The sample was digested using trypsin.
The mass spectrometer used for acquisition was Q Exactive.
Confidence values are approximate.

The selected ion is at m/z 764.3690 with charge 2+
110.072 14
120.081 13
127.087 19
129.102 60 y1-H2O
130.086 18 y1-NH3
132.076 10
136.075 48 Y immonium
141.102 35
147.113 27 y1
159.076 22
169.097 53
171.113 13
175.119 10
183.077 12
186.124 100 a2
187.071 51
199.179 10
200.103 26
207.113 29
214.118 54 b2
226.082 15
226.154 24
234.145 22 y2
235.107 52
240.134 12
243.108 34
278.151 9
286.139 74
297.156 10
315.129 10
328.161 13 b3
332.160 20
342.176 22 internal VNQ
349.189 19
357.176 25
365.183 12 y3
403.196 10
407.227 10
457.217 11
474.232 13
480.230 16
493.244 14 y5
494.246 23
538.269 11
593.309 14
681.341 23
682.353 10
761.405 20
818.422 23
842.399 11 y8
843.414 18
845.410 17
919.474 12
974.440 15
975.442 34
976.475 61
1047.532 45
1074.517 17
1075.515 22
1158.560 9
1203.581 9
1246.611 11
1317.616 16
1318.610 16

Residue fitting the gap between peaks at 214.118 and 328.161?
The separation is 114.043, consistent with asparagine (N) at residue mass 114.043.

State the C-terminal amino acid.
Residue: lysine (K).

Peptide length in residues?
Residue count: 14.

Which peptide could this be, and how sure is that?
NVNQVMYSVGAMSK
Match probability: 0.99
Close rivals: none close

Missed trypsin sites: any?
Zero missed sites.

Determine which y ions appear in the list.
y1, y2, y3, y5 and y8.

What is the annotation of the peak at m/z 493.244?
The peak at m/z 493.244 is the ion y5, which here means the last 5 residues (GAMSK), charge 1+.

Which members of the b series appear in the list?
b2 and b3.